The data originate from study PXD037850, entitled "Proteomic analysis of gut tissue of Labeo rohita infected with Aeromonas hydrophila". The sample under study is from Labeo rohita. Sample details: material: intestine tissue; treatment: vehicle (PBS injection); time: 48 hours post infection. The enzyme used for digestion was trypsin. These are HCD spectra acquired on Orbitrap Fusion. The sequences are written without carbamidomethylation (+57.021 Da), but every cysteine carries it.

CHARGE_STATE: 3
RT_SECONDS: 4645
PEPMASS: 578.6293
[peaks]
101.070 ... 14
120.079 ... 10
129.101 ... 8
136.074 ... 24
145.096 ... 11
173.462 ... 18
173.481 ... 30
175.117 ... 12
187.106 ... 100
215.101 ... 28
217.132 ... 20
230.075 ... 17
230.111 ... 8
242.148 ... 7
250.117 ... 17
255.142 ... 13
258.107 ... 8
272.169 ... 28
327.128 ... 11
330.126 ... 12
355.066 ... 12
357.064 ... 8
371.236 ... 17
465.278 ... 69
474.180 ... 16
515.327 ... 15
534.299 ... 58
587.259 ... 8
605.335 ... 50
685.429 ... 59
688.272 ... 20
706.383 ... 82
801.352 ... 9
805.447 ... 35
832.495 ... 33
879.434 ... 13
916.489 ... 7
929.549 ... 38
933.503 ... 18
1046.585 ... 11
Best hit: DVDTQELQVTAYVPR (prob. 0.99)
Mods: none
Elemental formula: C75H120N20O27
Theoretical neutral mass: 1732.8632 Da
Precursor mass error: +1.7 ppm
Matched intensity: 58%
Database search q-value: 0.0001
Order not fixed by the main ion series: D1-V2, T4-E6
Explained peaks: 101.07 -> Q immonium, 136.07 -> Y immonium, 175.12 -> y_1, 187.11 -> a_2, 215.10 -> b_2, 230.11 -> internal TQ, 242.15 -> internal LQ, 255.14 -> y_2-NH3, 258.11 -> internal QE, 272.17 -> y_2, 330.13 -> b_3, 371.24 -> y_3, 474.18 -> internal DTQE, 534.30 -> y_4, 605.34 -> y_5, 688.27 -> b_6, 706.38 -> y_6, 801.35 -> b_7, 805.45 -> y_7, 933.50 -> y_8, 1046.59 -> y_9